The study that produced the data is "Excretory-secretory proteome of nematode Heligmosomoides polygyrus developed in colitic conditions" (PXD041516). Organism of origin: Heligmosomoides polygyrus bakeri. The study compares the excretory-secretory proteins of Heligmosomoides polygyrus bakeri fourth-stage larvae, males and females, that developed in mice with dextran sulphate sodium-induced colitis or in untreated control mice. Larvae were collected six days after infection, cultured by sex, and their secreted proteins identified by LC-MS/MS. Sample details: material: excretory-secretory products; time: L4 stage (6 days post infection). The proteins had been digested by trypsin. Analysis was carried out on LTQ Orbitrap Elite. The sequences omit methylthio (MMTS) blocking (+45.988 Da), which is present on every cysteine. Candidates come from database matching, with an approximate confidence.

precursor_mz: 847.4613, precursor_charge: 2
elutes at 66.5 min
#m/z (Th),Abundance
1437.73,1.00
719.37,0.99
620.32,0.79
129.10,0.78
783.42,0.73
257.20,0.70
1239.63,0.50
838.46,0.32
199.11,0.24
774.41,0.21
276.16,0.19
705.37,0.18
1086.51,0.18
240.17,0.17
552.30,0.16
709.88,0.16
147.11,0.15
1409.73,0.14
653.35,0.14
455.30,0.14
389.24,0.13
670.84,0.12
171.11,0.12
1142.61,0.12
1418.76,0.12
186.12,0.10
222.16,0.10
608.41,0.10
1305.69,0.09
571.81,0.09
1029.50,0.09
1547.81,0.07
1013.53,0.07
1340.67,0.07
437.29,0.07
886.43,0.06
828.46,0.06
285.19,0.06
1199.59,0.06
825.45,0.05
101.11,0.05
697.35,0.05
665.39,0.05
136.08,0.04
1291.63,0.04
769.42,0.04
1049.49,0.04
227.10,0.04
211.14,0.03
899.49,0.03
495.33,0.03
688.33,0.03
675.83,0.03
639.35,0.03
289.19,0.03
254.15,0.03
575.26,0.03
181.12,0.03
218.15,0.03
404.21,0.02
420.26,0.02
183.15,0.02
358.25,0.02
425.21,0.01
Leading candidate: VGKPLLGPDGNEIDAAK (very high, 99%)
Elemental formula: C74H124N20O25 | Cleavages seen: 8 of 16 | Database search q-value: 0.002 | Protein match: Thioredoxin domain-containing protein (HPBE_LOCUS18691, A0A183G9Q9) | Neutral mass: 1692.908 Da | Residues whose order the peaks leave open: V1-G2, P4-L5, G7-I13
Annotated peaks:
- y1, 147.11
- y2, 218.15
- y3, 289.19
- y4, 404.21
- y11, 1086.51
- y12, 1199.59
- y14, 1409.73
- y14^2, 705.37
- y15^2, 769.42
- b3, 285.19
- b5, 495.33
- b6, 608.41
- b16, 1547.81
- b16^2, 774.41
- a2, 129.10
- a3, 257.20
- p-H2O^2, 838.46
- immonium K, 101.11